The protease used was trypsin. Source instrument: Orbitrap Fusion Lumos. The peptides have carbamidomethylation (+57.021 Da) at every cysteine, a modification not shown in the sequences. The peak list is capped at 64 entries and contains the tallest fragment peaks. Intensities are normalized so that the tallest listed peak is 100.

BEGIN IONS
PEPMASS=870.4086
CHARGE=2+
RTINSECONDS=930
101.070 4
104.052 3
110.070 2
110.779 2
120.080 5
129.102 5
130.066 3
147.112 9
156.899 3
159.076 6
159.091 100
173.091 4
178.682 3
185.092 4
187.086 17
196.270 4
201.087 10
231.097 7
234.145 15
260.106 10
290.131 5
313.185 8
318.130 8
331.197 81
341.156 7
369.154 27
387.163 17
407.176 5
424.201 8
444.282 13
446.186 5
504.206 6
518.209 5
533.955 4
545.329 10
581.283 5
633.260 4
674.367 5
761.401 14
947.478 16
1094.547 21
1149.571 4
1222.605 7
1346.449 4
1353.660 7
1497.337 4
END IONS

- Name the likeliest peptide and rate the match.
  EAWMQFWSETLPSK (very strong, 99%)

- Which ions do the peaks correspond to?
    147.112 y1
  234.145 y2
  331.197 y3
  444.282 y4
  545.329 y5
  674.367 y6
  761.401 y7
  947.478 y8
  1094.547 y9
  1222.605 y10
  1353.660 y11
  201.087 b2
  387.163 b3
  518.209 b4
  129.102 y1-H2O
  313.185 y3-H2O
  369.154 b3-H2O
  173.091 a2
  185.092 int(PS)
  231.097 int(ET)
  260.106 int(MQ)
  318.130 int(SET)
  407.176 int(MQF)
  446.186 int(WMQ)
  504.206 int(WSET)
  101.070 imm(Q)
  104.052 imm(M)
  120.080 imm(F)
  159.091 imm(W)